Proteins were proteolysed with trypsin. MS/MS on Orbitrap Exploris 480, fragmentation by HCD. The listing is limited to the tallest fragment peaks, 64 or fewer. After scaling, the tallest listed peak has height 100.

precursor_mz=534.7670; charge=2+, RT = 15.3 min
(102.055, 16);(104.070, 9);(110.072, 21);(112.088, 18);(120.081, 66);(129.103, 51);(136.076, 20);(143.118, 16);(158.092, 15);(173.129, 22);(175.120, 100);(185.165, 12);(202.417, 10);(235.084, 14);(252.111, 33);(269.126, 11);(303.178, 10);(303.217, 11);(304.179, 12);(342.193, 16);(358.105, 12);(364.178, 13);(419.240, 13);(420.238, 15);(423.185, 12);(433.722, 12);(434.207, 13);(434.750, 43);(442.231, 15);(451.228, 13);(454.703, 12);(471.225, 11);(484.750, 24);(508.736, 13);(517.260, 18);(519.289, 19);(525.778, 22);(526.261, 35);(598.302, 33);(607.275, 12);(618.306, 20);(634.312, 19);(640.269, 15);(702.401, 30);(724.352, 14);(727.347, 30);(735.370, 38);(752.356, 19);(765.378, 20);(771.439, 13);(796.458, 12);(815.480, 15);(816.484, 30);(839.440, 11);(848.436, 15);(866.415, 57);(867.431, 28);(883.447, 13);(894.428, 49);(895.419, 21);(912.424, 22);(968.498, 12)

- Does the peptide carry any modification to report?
  No, nothing to report.

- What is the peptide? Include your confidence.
  ANREFFER
Certainty: near certain, 99%

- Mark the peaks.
  102.055 -> immonium E; 112.088 -> immonium R-NH3; 120.081 -> immonium F; 158.092 -> a2; 175.120 -> y1; 342.193 -> b3; 364.178 -> y5^2; 433.722 -> y6-NH3^2; 434.207 -> y3-NH3; 442.231 -> y6^2; 451.228 -> y3; 471.225 -> b4; 526.261 -> prec-NH3^2; 598.302 -> y4; 618.306 -> b5; 727.347 -> y5; 765.378 -> b6; 866.415 -> y6-NH3; 883.447 -> y6; 894.428 -> b7

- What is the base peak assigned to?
  At m/z 175.120: y1, corresponding to the last residue (R), charge 1+.